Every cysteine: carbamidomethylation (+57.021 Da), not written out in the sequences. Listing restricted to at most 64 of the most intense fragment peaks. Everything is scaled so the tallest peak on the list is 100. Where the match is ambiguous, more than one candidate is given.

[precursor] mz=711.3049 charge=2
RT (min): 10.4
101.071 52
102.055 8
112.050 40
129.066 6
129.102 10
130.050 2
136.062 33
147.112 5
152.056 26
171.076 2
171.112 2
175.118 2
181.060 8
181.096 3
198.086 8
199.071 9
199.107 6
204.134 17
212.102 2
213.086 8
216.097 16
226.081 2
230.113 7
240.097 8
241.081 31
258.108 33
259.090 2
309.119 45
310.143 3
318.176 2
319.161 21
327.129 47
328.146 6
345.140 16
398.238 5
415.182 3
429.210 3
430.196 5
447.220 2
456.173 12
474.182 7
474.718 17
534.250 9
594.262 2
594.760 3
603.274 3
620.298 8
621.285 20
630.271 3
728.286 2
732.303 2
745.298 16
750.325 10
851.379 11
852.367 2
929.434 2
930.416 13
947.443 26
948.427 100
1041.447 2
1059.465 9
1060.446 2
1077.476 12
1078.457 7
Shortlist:
- ESQEPTESSQN[+0.9840]GK (very high)
Theoretical neutral mass: 1420.5954 Da
Error: -0.1 ppm
Source protein: ADP-sugar pyrophosphatase (NUDT5, Q9UKK9)
Order taken from the database: E1-S2
Fragment assignments: y1 at 147.112, y2 at 204.134, y3 at 319.161, y4 at 447.220, y5 at 534.250, y6 at 621.285, y7 at 750.325, y8 at 851.379, y9 at 948.427, y9^2 at 474.718, y10 at 1077.476, y11^2 at 603.274, b3 at 345.140, b4 at 474.182, y1-18 at 129.102, y4-18 at 429.210, y4-17 at 430.196, y9-18 at 930.416, y10-18 at 1059.465, y10-17 at 1060.446, y11-18^2 at 594.262, y11-17^2 at 594.760, b2-18 at 199.071, b3-18 at 327.129, b4-18 at 456.173, a1 at 102.055, int PT-28 at 171.112, int PT-18 at 181.096, int SQ-18 at 198.086, int PT at 199.107, int SQ at 216.097, int QE-28 at 230.113, int QE-18 at 240.097, int QE at 258.108, int PTES at 415.182, int PTESSQ at 630.271, imm(Q) at 101.071

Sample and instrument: Material from Homo sapiens was analysed. Experimental condition: run type: fraction series; strain: MHCC97H; material: cells; health: hepatocellular carcinoma; method: Q Exactive, data-dependent LC-MS/MS. The method of fragmentation was HCD.